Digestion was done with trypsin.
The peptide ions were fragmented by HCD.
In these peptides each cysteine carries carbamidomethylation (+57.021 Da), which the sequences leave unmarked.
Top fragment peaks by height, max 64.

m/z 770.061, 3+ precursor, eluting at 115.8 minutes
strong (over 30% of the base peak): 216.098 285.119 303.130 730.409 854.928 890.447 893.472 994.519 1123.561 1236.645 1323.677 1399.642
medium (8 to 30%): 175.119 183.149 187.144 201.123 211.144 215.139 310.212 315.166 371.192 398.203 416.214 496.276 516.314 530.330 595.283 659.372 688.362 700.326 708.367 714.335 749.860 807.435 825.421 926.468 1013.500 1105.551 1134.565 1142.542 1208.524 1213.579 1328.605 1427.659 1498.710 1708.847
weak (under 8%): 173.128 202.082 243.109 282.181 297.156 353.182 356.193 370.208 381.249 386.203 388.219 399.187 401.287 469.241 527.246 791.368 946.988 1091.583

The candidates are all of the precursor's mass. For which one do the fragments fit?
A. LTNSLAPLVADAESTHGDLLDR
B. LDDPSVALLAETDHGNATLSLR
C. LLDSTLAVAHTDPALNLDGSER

A; LTNSLAPLVADAESTHGDLLDR. Ion matches (b and y): 19 for A, 1 for B and 1 for C.

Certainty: 99%
Labelled peaks:
* 175.119 = y1
* 187.144 = a2
* 215.139 = b2
* 282.181 = internal-LAP
* 285.119 = internal-TNS-18
* 297.156 = internal-NSL-18
* 303.130 = internal-TNS
* 310.212 = internal-PLV
* 315.166 = internal-NSL
* 381.249 = internal-APLV
* 386.203 = y3-17
* 388.219 = a4
* 398.203 = b4-18
* 399.187 = b4-17
* 416.214 = b4
* 496.276 = internal-PLVAD
* 516.314 = y4
* 688.362 = y6
* 700.326 = y13^2+
* 749.860 = y14^2+
* 825.421 = y7
* 854.928 = y16^2+
* 890.447 = y17^2+
* 926.468 = y8
* 946.988 = y18^2+
* 1013.500 = y9
* 1142.542 = y10
* 1213.579 = y11
* 1328.605 = y12
* 1399.642 = y13
* 1498.710 = y14
* 1708.847 = y16